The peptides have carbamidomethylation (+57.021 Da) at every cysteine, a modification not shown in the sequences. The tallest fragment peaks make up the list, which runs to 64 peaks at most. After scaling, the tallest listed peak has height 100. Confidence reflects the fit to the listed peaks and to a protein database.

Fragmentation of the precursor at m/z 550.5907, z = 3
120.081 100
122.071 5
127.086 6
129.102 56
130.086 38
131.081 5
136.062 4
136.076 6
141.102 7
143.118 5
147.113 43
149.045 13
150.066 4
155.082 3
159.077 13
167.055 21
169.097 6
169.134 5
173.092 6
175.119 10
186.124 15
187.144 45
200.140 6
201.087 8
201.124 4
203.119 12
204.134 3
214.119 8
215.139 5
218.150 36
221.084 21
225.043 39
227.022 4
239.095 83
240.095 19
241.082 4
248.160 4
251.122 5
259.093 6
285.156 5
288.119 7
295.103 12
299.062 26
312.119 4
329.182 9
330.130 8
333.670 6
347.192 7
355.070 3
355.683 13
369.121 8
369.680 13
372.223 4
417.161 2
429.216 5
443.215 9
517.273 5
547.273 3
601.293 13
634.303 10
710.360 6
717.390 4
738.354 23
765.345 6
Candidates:
  TLDRDHFMSAEEAK, probability 0.99
Modified residues: none
Molecular formula: C69H108N20O25S
Theoretical neutral mass: 1648.7515 Da
Mass error: -0.8 ppm
Explained intensity: 55%
Backbone bonds with an ion: 9 of 13
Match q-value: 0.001
From protein: ATP-dependent Clp protease proteolytic subunit (clpP, A0A9W6GSI5)
Marked peaks:
ion	m/z
imm F	120.08
y1-18	129.10
y1-17	130.09
int(SA-28)	131.08
y1	147.11
int(SA)	159.08
int(AE-28)	173.09
a2	187.14
y2-18	200.14
int(AE)	201.09
y2-17	201.12
b2	215.14
y2	218.15
int(EE-18)	241.08
int(EE)	259.09
int(SAE)	288.12
int(AEE-18)	312.12
y3-18	329.18
int(AEE)	330.13
y3	347.19
b6(2+)	369.68
int(SAEE)	417.16
b7(2+)	443.22
y5	547.27
b5	601.29
y6	634.30
a6	710.36
b6	738.35
y7	765.35

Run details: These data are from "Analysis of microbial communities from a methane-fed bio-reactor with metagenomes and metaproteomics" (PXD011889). The peptides result from digestion with trypsin. Measured on Q Exactive Plus (HCD).